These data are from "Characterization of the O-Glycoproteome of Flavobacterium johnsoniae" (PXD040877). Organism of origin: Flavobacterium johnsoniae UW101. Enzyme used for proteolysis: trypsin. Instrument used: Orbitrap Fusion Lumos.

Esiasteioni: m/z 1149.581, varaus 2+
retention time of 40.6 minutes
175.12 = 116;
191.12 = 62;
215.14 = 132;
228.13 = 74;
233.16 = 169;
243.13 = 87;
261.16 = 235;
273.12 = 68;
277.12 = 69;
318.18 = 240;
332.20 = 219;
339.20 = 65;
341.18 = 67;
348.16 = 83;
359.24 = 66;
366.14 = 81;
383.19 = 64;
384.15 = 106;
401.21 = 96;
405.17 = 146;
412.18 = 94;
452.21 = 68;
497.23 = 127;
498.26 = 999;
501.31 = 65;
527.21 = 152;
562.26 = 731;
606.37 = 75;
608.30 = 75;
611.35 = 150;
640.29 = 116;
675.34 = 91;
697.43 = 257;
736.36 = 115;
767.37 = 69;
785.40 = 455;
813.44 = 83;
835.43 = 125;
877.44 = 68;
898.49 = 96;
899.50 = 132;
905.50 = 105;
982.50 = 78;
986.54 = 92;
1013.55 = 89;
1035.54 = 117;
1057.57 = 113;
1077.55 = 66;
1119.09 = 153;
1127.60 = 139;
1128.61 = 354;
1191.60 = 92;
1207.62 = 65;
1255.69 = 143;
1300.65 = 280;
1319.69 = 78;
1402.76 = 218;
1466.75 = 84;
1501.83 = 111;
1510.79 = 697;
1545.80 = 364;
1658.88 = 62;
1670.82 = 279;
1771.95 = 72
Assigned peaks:
y1 175.12
b5 527.21
b6 640.29
y7 785.40
y8 898.49
y9 1035.54
y13 1545.80
y14 1658.88
y15 1771.95
First choice: DPENALLPNWLHIPVGYHGR 0.90
PTMs: none
Explained intensity: 15%
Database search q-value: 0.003
Protein match: fumarylacetoacetase (Fjoh_3411, A5FED7)
Residues: 152-171
Species: Flavobacterium johnsoniae
Neutral mass: 2297.147 Da
Stretches of unproven order: D1-A5, P8-L11, P14-G19